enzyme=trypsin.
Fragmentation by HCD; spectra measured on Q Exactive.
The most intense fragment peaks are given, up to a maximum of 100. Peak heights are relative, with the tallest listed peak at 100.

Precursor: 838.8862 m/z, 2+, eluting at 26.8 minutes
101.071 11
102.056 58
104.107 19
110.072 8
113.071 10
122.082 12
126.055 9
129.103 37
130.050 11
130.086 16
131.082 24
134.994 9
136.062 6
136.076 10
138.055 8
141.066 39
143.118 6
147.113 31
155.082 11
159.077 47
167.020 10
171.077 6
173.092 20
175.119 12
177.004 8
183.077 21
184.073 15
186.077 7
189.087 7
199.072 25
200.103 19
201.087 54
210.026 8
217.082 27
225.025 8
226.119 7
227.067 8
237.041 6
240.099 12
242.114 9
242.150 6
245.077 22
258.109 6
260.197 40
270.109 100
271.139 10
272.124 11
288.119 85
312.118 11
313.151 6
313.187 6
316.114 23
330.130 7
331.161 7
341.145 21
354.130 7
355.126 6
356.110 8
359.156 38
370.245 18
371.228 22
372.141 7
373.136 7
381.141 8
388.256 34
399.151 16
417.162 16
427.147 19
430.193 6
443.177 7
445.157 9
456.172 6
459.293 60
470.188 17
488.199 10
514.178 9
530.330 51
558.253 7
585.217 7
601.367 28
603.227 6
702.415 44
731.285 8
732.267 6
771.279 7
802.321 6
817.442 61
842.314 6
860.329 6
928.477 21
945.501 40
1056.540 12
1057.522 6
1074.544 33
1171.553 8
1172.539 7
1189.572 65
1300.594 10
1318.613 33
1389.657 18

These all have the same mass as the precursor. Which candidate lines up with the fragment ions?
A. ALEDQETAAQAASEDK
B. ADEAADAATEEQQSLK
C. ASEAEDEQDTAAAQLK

C; ASEAEDEQDTAAAQLK. A count of matched b and y ions gives 1 for A, 3 for B and 20 for C.

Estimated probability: 99%
Marked peaks: {"101.071": "immonium Q", "102.056": "immonium E", "129.103": "y1-H2O", "130.086": "y1-NH3", "131.082": "a2", "141.066": "b2-H2O", "147.113": "y1", "155.082": "int TA-H2O", "159.077": "b2", "173.092": "int TA", "183.077": "int EA-H2O", "189.087": "int SE-CO", "199.072": "int SE-H2O", "200.103": "int AQ", "201.087": "int EA", "217.082": "int SE", "227.067": "int ED-H2O", "240.099": "int EQ-H2O", "242.150": "int QL", "245.077": "int ED", "258.109": "int EQ", "260.197": "y2", "270.109": "b3-H2O", "271.139": "int AAQ", "288.119": "b3", "312.118": "int EAE-H2O", "313.187": "int AQL", "316.114": "int AED", "330.130": "int EAE", "331.161": "a4", "341.145": "b4-H2O", "355.126": "int DEQ-H2O", "359.156": "b4", "370.245": "y3-H2O", "371.228": "y3-NH3", "373.136": "int DEQ", "388.256": "y3", "417.162": "int SEAE", "445.157": "int EAED", "459.293": "y4", "470.188": "b5-H2O", "488.199": "b5", "530.330": "y5", "585.217": "b6-H2O", "601.367": "y6", "603.227": "b6", "702.415": "y7", "732.267": "b7", "817.442": "y8", "842.314": "b8-H2O", "860.329": "b8", "928.477": "y9-NH3", "945.501": "y9", "1056.540": "y10-H2O", "1057.522": "y10-NH3", "1074.544": "y10", "1171.553": "y11-H2O", "1172.539": "y11-NH3", "1189.572": "y11", "1300.594": "y12-H2O", "1318.613": "y12", "1389.657": "y13"}